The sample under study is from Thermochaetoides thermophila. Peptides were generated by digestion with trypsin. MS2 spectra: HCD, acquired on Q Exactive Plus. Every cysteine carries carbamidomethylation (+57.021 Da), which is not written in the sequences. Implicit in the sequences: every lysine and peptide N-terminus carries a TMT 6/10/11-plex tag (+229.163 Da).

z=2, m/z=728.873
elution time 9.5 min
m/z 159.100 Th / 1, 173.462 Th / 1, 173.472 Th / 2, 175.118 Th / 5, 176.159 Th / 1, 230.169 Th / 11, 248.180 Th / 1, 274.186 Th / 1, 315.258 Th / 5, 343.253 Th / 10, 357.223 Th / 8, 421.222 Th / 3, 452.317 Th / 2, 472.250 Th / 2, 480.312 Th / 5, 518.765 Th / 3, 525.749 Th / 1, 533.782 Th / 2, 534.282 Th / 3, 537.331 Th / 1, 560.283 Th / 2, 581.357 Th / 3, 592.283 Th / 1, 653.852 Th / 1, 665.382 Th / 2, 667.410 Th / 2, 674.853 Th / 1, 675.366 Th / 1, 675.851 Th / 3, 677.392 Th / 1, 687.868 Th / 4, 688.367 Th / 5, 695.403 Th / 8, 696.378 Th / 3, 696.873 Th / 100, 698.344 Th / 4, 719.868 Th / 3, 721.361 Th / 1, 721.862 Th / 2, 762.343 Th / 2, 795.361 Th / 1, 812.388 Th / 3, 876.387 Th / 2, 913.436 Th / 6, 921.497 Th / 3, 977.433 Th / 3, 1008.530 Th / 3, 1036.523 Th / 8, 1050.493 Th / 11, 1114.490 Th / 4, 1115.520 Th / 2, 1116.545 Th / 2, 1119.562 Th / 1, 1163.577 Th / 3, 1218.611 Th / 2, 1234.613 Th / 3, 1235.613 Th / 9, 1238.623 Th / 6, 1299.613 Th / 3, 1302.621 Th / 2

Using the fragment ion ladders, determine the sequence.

A neutral mass of 1455.731 Da follows from the precursor at m/z 728.873 with charge 2+.

y series, C-terminal residue first, counted from water plus a proton (19.018):
y1 175.118: +156.100 = R
y2 274.186: +99.068 = V
y3 421.222: +147.036 = M(+15.99)
y? 762.343: +341.121 = a gap of unknown composition
y? 876.387: +114.044 = N
y? 977.433: +101.046 = T
y? 1114.490: +137.057 = H
The whole peptide (MH+) lies 342.25 above the last y ion, matching L/I with the terminal +229.16

Take a proton (1.007) as the start and read the b series from the N-terminus:
b1 343.253: +342.246 = L/I with the terminal +229.16
b2 480.312: +137.059 = H
b3 581.357: +101.045 = T
b4 695.403: +114.046 = N
b6 921.497: +226.094 = a gap that could be E + P
b7 1036.523: +115.026 = D
(MH+ - H2O) less the final b ion: 402.21 = a gap of unknown composition

Combined: LHTN[226.094]DM[Oxidation]VR. These steps give only the mass of each gap. L = Leu or Ile.

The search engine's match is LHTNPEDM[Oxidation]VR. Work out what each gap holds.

Gap 226.094 -> PE (226.095)
Calculated mass 1455.734 Da; observed 1455.731 Da.

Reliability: 99%
Fragment matches:
y1 175.12
y2 274.19
y3 421.22
y6 762.34
y7 876.39
y8 977.43
y9 1114.49
b1 343.25
b2 480.31
b3 581.36
b4 695.40
b6 921.50
b7 1036.52
b7^2+ 518.77
b8^2+ 592.28
y3-CH4SO 357.22
y4-CH4SO 472.25
y6-CH4SO 698.34
y7-CH4SO 812.39
y8-CH4SO 913.44
y9-CH4SO 1050.49
b4-H2O 677.39
b8-CH4SO 1119.56
a1 315.26
a2 452.32
a4 667.41
a7 1008.53
precursor-CH4SO^2+ 696.87
precursor-H2O^2+ 719.87
whole tag 230.17